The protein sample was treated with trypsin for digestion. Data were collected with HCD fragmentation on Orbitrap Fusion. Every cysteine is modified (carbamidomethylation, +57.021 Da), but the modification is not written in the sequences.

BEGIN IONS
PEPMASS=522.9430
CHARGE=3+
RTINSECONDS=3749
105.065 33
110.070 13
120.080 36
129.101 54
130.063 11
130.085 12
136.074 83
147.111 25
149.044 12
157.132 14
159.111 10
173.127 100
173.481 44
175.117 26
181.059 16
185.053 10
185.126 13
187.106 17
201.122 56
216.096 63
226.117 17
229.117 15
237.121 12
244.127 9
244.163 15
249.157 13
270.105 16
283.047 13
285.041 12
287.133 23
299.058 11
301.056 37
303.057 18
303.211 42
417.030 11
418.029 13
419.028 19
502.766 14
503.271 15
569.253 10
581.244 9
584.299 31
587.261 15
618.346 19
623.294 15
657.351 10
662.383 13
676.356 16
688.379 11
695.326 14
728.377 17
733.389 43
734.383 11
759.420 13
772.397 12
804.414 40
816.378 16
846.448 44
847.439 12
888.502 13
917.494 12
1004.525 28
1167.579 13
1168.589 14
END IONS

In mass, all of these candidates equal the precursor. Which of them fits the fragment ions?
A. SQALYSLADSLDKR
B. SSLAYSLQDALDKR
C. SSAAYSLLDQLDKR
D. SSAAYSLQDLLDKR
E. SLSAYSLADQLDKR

The peptide is SQALYSLADSLDKR (A). Looking at matched b and y ions, we get 12 for A, 2 for B, 2 for C, 2 for D and 3 for E.

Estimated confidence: 0.99
Peak annotations:
* 136.074 = Imm-Y
* 175.117 = y1
* 216.096 = b2
* 270.105 = b3-NH3
* 287.133 = b3
* 303.211 = y2
* 502.766 = y9(2+)
* 503.271 = y9(2+) iso1
* 584.299 = y10(2+)
* 618.346 = y5
* 676.356 = y12(2+)
* 804.414 = y7
* 917.494 = y8
* 1004.525 = y9
* 1167.579 = y10
* 1168.589 = y10 iso1